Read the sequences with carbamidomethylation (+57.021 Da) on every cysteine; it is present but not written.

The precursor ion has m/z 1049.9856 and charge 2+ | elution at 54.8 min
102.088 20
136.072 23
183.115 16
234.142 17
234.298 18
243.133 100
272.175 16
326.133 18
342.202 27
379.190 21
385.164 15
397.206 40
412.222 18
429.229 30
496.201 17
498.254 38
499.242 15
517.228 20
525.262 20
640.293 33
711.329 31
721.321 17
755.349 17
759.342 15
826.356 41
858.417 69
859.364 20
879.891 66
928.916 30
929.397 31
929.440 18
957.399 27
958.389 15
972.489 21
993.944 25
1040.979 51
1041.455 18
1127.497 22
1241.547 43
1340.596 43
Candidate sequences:
- LEVSSGGEVNGLMDADQYSK - 99%
Modified residues: none
Theoretical neutral mass: 2097.9525 Da
Error: +2.0 ppm
Intensity explained: 61%
Bonds covered: 13 of 19
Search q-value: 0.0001
Residues the ladder does not order: L1-E2, S5-E8, G11-L12, S19-K20
Peak assignments:
234.142 y2
243.133 b2
342.202 b3
397.206 y3
429.229 b4
498.254 b5-H2O
525.262 y4
640.293 y5
711.329 y6
759.342 b8
826.356 y7
858.417 b9
928.916 y18 2+
957.399 y8
1040.979 precursor-H2O 2+
1041.455 precursor-NH3 2+
1127.497 y10
1241.547 y11
1340.596 y12

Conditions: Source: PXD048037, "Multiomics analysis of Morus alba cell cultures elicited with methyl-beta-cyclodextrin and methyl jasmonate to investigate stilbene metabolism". The specimen is from Morus alba. Recorded for this sample: material: suspension culture cells; extract: total protein, phenol extraction, tryptic digest. The sample was digested using trypsin. MS/MS on 6550 iFunnel Q-TOF LC/MS, fragmentation by CID.